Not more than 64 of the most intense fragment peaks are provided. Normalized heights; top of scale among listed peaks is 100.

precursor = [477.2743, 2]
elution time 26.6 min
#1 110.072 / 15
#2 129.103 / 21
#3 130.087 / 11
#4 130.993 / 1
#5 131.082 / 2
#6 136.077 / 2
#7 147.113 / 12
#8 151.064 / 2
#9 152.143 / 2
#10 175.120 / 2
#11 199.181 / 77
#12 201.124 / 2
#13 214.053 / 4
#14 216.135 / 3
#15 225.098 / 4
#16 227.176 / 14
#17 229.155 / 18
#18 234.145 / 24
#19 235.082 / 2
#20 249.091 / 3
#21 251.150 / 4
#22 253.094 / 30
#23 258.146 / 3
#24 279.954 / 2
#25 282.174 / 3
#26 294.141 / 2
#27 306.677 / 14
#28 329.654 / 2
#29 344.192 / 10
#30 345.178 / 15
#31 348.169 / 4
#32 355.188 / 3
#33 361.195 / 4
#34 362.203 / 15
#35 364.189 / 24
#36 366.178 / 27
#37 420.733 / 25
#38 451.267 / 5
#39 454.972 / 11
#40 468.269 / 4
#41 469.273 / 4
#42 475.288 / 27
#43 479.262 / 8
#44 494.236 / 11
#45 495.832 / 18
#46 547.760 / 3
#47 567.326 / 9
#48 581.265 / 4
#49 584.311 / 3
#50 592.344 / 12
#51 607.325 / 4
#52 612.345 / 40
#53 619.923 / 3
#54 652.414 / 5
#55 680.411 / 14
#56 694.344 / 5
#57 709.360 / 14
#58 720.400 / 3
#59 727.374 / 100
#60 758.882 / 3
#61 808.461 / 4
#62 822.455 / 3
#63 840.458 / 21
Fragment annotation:
- y1 +K, 147.113
- y2 +S, 234.145
- y3 +Q, 362.203
- y4 +L, 475.288
- y5 +H, 612.345
- y5 2+, 306.677
- y6 +D, 727.374
- y6 2+, 364.189
- y7 +I, 840.458
- y7 2+, 420.733
- b2 +LI, 227.176
- b4 +DH, 479.262
- b5 +L, 592.344
- b6 +Q, 720.400
- y1-H2O, 129.103
- y1-NH3, 130.087
- y2-H2O, 216.135
- y3-H2O, 344.192
- y3-NH3, 345.178
- y6-H2O, 709.360
- y6-H2O 2+, 355.188
- y7-H2O, 822.455
- a2, 199.181
- a4, 451.267
- precursor-H2O 2+, 468.269
- int(DH-CO), 225.098
- int(HL), 251.150
- int(DH), 253.094
- int(IDH), 366.178
- int(DHLQ), 494.236
- H immonium, 110.072
Candidate peptides: {"LIDHLQSK": "almost certain, 99%"}
Modified residues: none
Matched intensity: 80%
Bond coverage: 7 of 7
Organism: Homo sapiens
Measured neutral mass: 952.534 Da
Stretches of unproven order: none

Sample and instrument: Sample from Homo sapiens. Tandem mass spectra were obtained by HCD.